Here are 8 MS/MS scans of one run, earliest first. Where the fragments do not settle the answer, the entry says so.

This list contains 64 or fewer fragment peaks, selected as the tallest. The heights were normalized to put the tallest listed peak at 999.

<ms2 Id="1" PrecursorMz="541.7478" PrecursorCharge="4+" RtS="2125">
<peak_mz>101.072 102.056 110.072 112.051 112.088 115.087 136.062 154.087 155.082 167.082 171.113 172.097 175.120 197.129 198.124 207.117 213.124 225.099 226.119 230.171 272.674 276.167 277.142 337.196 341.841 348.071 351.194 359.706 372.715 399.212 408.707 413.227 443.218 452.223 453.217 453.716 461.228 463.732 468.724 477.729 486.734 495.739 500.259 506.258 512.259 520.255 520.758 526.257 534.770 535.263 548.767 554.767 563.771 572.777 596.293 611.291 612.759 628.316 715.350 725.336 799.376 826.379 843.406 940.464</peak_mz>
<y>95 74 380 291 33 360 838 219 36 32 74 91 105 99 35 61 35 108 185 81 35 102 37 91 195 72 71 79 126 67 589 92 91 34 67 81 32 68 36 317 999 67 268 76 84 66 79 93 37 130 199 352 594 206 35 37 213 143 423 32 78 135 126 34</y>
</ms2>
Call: [TMT6plex]-GREEDSS[Phospho]PGPQSQSHRT
Confidence: likely, 65%
Next best: [TMT6plex]-GREEDS[Phospho]SPGPQSQSHRT [unlikely, 35%]
Localization is not certain.
Precursor neutral mass: 2162.962 Da
Peaks accounted for, assuming the first: 486.734 [b7-H3PO4++], 563.771 [b9-H3PO4++], 408.707 [b5++], 715.350 [y6+], 110.072 [imm(H)], 500.259 [y4+], 612.759 [b9++], 226.119 [internal-PQ], 628.316 [y5+], 826.379 [y7-NH3+], 535.263 [b8-H3PO4++], 843.406 [y7+], 225.099 [internal-SH], 276.167 [y2+], 101.072 [imm(Q)], 413.227 [y3+], 443.218 [b6-H2O++], 230.171 [tag ion], 799.376 [b5-NH3+], 102.056 [y1-H2O+], 351.194 [b4++], 207.117 [y3++], 611.291 [y5-NH3+], 155.082 [internal-PG], 198.124 [internal-PQ-CO], 452.223 [b6++], 940.464 [y8+], 112.088 [imm(R-NH3)]

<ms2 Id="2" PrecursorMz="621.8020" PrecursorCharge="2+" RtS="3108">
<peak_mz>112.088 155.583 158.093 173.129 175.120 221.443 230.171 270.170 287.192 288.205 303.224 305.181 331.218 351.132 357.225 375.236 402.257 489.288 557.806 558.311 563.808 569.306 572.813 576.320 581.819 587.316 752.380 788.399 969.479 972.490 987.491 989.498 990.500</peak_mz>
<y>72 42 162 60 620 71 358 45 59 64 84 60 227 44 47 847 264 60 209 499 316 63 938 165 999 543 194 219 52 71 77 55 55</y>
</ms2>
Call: [TMT6plex]-TASS[Phospho]PDSLR
Confidence: probable, 85%
Next best: [TMT6plex]-TASSPDS[Phospho]LR [unlikely, 15%]
Localization is not certain.
Chemical formula: C45[13C]4H85N13[15N]O21P | Precursor neutral mass: 1241.589 Da
Peaks accounted for, assuming the first: 572.813 [precursor-H3PO4++], 375.236 [y3+], 175.120 [y1+], 587.316 [y5+], 558.311 [b4-H3PO4+], 230.171 [tag ion], 402.257 [b2+], 331.218 [b1+], 158.093 [y1-NH3+], 303.224 [a1+], 112.088 [imm(R-NH3)], 288.205 [y2+], 569.306 [y5-H2O+], 489.288 [b3+], 357.225 [y3-H2O+]

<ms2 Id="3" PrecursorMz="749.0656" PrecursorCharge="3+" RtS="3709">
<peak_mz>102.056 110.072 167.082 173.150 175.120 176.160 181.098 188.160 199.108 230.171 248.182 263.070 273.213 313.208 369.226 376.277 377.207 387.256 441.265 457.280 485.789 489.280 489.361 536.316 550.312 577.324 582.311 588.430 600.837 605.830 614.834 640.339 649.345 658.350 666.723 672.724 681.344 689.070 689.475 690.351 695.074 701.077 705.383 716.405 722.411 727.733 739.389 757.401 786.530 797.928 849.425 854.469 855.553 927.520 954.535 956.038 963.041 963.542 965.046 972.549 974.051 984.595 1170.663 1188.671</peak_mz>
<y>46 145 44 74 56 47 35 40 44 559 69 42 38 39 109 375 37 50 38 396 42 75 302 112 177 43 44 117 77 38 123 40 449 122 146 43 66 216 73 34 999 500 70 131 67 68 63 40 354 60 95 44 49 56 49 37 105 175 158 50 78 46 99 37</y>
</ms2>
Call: [TMT6plex]-M[Oxidation]QK[TMT6plex]DGEES[Phospho]PTVLK[TMT6plex]
Confidence: confident, 99%
Chemical formula: C85[13C]12H165N19[15N]3O33PS | Precursor neutral mass: 2244.175 Da
Peaks accounted for: 230.171 [tag ion], 376.277 [y1+], 786.530 [y5+], 489.361 [y2+], 716.405 [precursor-H3PO4+++], 588.430 [y3+], 1170.663 [y9-H3PO4+], 489.280 [b4++], 689.475 [y4+], 727.733 [precursor-CH4SO+++], 681.344 [b8-H3PO4++], 855.553 [y6-H3PO4+], 102.056 [imm(E)], 984.595 [y7-H3PO4+], 582.311 [b6++], 441.265 [b2-CH4SO+], 377.207 [b1+]

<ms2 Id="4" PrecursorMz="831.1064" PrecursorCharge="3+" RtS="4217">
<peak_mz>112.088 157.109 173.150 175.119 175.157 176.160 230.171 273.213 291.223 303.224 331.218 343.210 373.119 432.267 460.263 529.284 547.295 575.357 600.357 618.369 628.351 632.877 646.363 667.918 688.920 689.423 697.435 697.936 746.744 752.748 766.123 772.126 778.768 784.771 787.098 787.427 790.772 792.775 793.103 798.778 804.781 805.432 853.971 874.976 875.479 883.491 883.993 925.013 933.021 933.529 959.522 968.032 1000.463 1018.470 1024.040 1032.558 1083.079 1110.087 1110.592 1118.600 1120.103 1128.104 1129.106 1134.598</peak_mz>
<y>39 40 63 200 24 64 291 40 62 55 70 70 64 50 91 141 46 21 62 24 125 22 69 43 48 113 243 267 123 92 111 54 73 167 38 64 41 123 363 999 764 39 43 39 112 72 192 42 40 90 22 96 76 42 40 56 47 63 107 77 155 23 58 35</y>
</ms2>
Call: [TMT6plex]-TES[Phospho]VPC[Carbamidomethyl]DINNPVRK[TMT6plex]PAR
Confidence: probable, 90%
Chemical formula: C97[13C]8H178N29[15N]2O34PS | Precursor neutral mass: 2490.297 Da
Peaks accounted for: 230.171 [tag ion], 697.936 [y10++ isotope], 697.435 [y10++], 175.119 [y1+], 529.284 [b3-H3PO4+], 628.351 [b4-H3PO4+], 460.263 [b2+], 1000.463 [b7-H3PO4+], 883.491 [y13++], 331.218 [b1+], 343.210 [y3+], 373.119 [internal-PC[Carbamidomethyl]D], 303.224 [a1+], 432.267 [a2+], 688.920 [y10-NH3++], 933.021 [y14++], 157.109 [y1-H2O+], 874.976 [y13-NH3++], 112.088 [imm(R-NH3)], 575.357 [y8-NH3++]

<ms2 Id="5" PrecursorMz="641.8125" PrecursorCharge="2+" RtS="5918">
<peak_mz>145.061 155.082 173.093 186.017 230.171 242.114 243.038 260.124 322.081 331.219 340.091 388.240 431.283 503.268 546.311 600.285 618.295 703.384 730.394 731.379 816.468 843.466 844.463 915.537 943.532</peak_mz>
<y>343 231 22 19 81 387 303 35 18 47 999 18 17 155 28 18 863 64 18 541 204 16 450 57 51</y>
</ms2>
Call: [TMT6plex]-TGDDLLVPGS[Phospho]
Confidence: confident, 99%
Chemical formula: C49[13C]4H89N11[15N]O22P | Precursor neutral mass: 1281.610 Da
Peaks accounted for: 340.091 [y3+], 618.295 [b4+], 731.379 [b5+], 844.463 [b6+], 242.114 [y3-H3PO4+], 145.061 [y2-H3PO4+], 243.038 [y2+], 155.082 [internal-PG], 816.468 [a6+], 503.268 [b3+], 230.171 [tag ion], 703.384 [a5+], 915.537 [a7+], 943.532 [b7+], 331.219 [b1+], 186.017 [y1+], 388.240 [b2+], 600.285 [b4-H2O+], 322.081 [y3-H2O+]

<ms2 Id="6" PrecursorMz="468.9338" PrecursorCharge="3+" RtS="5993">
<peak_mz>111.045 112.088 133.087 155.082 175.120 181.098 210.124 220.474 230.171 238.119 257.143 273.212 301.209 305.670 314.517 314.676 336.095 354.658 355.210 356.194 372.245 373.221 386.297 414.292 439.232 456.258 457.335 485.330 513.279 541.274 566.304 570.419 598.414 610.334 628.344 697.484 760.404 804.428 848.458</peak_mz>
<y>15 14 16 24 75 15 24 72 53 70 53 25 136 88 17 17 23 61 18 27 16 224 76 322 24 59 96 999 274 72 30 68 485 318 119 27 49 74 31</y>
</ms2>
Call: [TMT6plex]-ALALVPGT[Phospho]PTR
Confidence: confident, 99%
Chemical formula: C57[13C]4H107N15[15N]O19P | Precursor neutral mass: 1403.780 Da
Peaks accounted for: 485.330 [b3+], 598.414 [b4+], 414.292 [b2+], 610.334 [y6-H3PO4+], 513.279 [y5-H3PO4+], 373.221 [y3+], 301.209 [b1+], 457.335 [a3+], 305.670 [y6-H3PO4++], 386.297 [a2+], 175.120 [y1+], 570.419 [a4+], 354.658 [y6++], 456.258 [y4-H3PO4+], 230.171 [tag ion], 257.143 [y5-H3PO4++], 356.194 [y3-NH3+], 697.484 [b5+], 273.212 [a1+], 155.082 [internal-PG], 336.095 [internal-PGT[Phospho]], 355.210 [y3-H2O+], 112.088 [imm(R-NH3)]

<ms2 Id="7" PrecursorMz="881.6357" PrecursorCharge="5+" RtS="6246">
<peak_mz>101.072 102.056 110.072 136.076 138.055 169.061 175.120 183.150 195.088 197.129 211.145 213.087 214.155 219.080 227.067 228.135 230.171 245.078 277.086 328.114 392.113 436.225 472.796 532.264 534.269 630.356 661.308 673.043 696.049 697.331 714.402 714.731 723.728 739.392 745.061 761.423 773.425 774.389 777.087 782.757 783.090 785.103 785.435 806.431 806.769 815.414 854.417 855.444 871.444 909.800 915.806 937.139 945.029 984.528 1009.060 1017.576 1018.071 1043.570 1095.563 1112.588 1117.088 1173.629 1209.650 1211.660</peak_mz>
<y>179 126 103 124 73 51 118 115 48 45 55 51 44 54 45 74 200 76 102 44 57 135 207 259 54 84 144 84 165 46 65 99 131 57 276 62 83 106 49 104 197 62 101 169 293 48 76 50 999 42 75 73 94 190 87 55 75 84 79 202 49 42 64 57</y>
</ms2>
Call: [TMT6plex]-K[TMT6plex]LEDAEK[TMT6plex]EEEQS[Phospho]M[Oxidation]LAM[Oxidation]EDEGTVQLPLEGHYR
Confidence: probable, 90%
Chemical formula: C176[13C]12H303N43[15N]3O68PS2 | Precursor neutral mass: 4403.142 Da
Peaks accounted for: 871.444 [y7+], 532.264 [y4+], 472.796 [b4++], 1112.588 [y9+], 230.171 [tag ion], 984.528 [y8+], 101.072 [imm(Q)], 661.308 [y5+], 436.225 [y7++], 102.056 [imm(E)], 136.076 [imm(Y)], 175.120 [y1+], 183.150 [internal-LP-CO], 774.389 [y6+], 110.072 [imm(H)], 277.086 [internal-M[Oxidation]E], 945.029 [b10++], 1009.060 [b11++], 630.356 [b10+++], 673.043 [b11+++], 1043.570 [b12-H3PO4++], 1095.563 [y9-NH3+], 245.078 [internal-ED], 854.417 [y7-NH3+], 228.135 [internal-VQ], 392.113 [internal-M[Oxidation]ED], 1211.660 [y10+], 211.145 [internal-LP], 534.269 [internal-PLEGH], 219.080 [internal-AM[Oxidation]], 1117.088 [b13-H3PO4++], 815.414 [b14+++], 195.088 [internal-GH], 697.331 [internal-PLEGHY], 227.067 [internal-ED-H2O], 1173.629 [b14-H3PO4++]

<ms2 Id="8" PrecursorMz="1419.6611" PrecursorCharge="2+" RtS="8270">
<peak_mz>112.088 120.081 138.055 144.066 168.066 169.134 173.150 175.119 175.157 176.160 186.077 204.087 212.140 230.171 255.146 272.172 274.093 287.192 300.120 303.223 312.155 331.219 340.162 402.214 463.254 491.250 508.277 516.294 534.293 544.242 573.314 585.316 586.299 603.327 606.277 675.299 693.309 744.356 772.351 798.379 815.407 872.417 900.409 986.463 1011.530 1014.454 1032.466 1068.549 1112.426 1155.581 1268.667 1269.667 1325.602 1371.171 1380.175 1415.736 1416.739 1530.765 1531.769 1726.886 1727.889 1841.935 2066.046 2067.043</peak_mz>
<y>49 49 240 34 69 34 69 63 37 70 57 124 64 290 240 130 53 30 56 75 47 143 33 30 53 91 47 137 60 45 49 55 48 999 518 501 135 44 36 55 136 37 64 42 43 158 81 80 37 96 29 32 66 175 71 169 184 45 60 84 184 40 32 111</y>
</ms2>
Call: [TMT6plex]-TC[Carbamidomethyl]DS[Phospho]PQNPVDFISGPVPDSPFPR
Confidence: confident, 99%
Chemical formula: C119[13C]4H186N30[15N]O42PS | Precursor neutral mass: 2837.308 Da
Peaks accounted for: 603.327 [y5+], 606.277 [b3+], 675.299 [b4-H3PO4+], 230.171 [tag ion], 255.146 [y2-NH3+], 1416.739 [y13+ isotope], 1415.736 [y13+], 1014.454 [b7-H3PO4+], 331.219 [b1+], 516.294 [y4+], 815.407 [y7+], 272.172 [y2+], 1155.581 [y11+], 491.250 [b2+], 1726.886 [y16+], 1068.549 [y10+], 303.223 [a1+], 1325.602 [b10-H3PO4+], 900.409 [b6-H3PO4+], 175.119 [y1+], 1531.769 [y14+ isotope], 300.120 [internal-PDS], 798.379 [y7-NH3+], 585.316 [y5-H2O+], 463.254 [a2+], 112.088 [imm(R-NH3)], 120.081 [imm(F)], 586.299 [y5-NH3+], 312.155 [internal-PVD], 544.242 [internal-PDSPF], 1530.765 [y14+], 1011.530 [y9+], 1112.426 [b7+], 772.351 [b5-H3PO4+], 340.162 [internal-PQN], 1269.667 [y12+ isotope], 2066.046 [y19+], 402.214 [y3-NH3+], 1268.667 [y12+]

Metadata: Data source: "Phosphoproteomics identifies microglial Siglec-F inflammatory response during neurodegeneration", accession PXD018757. The sample analysed here came from Mus musculus. Conditions of this sample: method: TMT labelled, phosphopeptide enrichment, LC-MS/MS. Proteins were proteolysed with trypsin. Which fragmentation method? HCD.